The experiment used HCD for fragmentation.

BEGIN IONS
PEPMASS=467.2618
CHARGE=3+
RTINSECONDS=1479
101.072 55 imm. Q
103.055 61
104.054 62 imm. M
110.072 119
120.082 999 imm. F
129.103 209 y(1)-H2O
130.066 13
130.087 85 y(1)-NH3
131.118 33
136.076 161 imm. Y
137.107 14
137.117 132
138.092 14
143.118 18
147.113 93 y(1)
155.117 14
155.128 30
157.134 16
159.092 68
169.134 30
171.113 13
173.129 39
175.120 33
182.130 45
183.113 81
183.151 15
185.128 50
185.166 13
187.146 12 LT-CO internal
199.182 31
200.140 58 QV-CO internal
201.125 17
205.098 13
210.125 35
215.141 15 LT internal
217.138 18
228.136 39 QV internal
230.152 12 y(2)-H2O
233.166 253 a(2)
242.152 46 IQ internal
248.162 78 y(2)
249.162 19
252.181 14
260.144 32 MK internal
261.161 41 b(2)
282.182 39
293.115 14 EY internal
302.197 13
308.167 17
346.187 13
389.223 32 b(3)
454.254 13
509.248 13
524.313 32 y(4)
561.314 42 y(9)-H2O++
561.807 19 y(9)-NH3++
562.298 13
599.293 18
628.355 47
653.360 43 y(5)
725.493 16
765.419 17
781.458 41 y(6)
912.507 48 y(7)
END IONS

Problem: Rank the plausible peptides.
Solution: FIQVMKEYLTK (99%)